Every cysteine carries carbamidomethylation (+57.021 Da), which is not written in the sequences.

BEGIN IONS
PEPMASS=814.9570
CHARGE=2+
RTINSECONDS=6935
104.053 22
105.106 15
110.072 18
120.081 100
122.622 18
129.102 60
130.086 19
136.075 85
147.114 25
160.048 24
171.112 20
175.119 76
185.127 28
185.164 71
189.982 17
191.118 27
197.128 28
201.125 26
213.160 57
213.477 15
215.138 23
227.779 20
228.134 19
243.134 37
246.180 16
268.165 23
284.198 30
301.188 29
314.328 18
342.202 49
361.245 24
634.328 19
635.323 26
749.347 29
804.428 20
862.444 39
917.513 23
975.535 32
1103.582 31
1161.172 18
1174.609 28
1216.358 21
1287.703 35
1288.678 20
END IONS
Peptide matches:
- VLELAQLLDQIW[+31.9898]R	high
Elemental formula: C74H121N19O22 | Monoisotopic mass: 1627.8934 Da | Precursor mass error: +3.7 ppm | Share of listed intensity explained: 34% | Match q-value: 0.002 | Protein match: Cleavage and polyadenylation specificity factor subunit 2 (CPSF2, Q9P2I0) | Position in protein: 243-255 | Organism: Homo sapiens
Ion assignments:
175.119 y1
185.164 a2
213.160 b2
342.202 b3
634.328 y4
749.347 y5
862.444 y6
975.535 y7
1103.582 y8
1174.609 y9
1287.703 y10

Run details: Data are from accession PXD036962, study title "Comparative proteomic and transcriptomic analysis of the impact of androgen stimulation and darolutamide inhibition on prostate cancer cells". The sample under study is from Homo sapiens. Experimental condition: strain: VCaP; material: prostate cancer cell line. Digestion of the proteins employed trypsin. Instrument: Q Exactive Plus (fragmentation by HCD).